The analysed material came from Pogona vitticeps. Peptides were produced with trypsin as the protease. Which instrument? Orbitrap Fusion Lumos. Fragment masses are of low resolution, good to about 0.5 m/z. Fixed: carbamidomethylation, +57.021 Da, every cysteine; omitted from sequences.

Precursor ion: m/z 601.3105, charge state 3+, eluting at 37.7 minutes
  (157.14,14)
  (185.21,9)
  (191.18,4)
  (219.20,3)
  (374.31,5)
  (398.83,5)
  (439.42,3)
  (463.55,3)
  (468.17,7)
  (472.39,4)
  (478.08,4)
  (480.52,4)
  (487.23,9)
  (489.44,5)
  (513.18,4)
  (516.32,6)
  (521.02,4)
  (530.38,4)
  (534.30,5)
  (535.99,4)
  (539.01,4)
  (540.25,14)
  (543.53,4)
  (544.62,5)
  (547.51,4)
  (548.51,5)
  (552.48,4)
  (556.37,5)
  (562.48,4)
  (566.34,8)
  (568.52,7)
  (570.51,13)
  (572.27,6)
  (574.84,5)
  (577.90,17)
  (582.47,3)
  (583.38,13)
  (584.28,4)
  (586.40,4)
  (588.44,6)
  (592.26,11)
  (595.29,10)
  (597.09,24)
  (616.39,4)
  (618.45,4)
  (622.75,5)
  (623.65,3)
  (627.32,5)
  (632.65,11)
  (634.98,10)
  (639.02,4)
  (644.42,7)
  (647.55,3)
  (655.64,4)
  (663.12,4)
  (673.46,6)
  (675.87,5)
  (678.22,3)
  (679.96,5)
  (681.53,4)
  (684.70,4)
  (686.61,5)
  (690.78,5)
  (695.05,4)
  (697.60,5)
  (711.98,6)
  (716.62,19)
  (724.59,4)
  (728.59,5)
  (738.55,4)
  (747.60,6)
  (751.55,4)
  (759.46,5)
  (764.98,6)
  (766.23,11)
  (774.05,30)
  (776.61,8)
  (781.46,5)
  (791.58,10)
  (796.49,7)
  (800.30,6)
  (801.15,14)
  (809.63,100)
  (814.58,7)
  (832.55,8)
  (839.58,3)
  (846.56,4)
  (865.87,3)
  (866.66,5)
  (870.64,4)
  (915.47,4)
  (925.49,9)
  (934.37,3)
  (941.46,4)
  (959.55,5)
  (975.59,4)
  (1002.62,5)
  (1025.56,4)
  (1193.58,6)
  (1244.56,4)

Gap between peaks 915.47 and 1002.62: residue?
A residue mass of 87.03, that of serine (S), matches the observed gap of 87.15.

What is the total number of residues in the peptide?
16 amino acid residues.

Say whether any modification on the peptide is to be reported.
None.

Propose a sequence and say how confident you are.
ALADYEHSNKALDKAR
Match confidence: 0.99
Competing matches: n/a

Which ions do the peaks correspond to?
{"y3 +KAR": 374.31, "y6 +ALD": 673.46, "y8 +NK": 915.47, "y9 +S": 1002.62, "y10²⁺ +H": 570.51, "y11²⁺ +E": 634.98, "y12²⁺ +Y": 716.62, "y13²⁺ +D": 774.05, "y14²⁺ +A": 809.63, "y14³⁺": 540.25, "y15³⁺ +L": 577.90, "b2 +AL": 185.21, "b5 +ADY": 534.30, "b7 +EH": 800.30, "a2 or y1-H2O": 157.14, "b11-NH3²⁺ or b11-H2O²⁺": 592.26, "precursor-H2O³⁺": 595.29}

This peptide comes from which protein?
Sorting nexin (SNX5, A0ABM5G9T9), residues 314 to 329.